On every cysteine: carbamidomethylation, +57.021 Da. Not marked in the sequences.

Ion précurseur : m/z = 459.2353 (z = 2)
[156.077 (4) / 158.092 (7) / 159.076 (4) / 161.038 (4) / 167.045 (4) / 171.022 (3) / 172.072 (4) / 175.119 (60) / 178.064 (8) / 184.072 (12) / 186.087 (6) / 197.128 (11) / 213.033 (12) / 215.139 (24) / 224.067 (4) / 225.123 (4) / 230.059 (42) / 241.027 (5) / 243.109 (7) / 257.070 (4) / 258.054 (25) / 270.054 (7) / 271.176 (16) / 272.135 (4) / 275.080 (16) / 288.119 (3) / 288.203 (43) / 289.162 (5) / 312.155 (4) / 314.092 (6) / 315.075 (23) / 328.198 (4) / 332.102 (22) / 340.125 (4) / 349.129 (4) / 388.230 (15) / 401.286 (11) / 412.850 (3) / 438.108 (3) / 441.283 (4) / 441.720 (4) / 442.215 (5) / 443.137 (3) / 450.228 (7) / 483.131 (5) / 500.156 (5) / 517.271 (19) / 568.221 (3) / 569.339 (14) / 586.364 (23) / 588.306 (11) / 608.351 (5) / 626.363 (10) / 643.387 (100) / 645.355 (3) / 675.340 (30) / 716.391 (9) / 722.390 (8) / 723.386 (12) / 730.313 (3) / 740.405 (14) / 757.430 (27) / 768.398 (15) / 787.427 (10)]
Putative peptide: CNGQGIIR (99%)
Molecular formula: C36H64N14O12S | Matched intensity: 57% | Backbone bonds with an ion: 6 of 7 | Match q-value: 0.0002 | Protein: Ribonuclease E (rne, Q9HZM8) | Organism: Pseudomonas aeruginosa | Neutral mass: 916.456 Da | Order not fixed by the main ion series: Q4-G5
Fragment annotation: 175.119 y1; 288.203 y2; 401.286 y3; 586.364 y5; 643.387 y6; 757.430 y7; 275.080 b2; 332.102 b3; 158.092 y1-NH3; 271.176 y2-NH3; 441.283 y4-NH3; 569.339 y5-NH3; 626.363 y6-NH3; 740.405 y7-NH3; 257.070 b2-H2O; 258.054 b2-NH3; 314.092 b3-H2O; 315.075 b3-NH3; 443.137 b4-NH3; 500.156 b5-NH3; 450.228 p-H2O(2+); 172.072 int(NG); 186.087 int(GQ); 243.109 int(GQG)

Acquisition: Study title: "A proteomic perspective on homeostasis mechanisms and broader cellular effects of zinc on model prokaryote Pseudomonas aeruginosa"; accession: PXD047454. Sample from Pseudomonas aeruginosa PAO1. The sample: material: cells; medium: M9 minimal medium; time: 16 h (mid-log phase). enzyme=trypsin. Recorded on Q Exactive.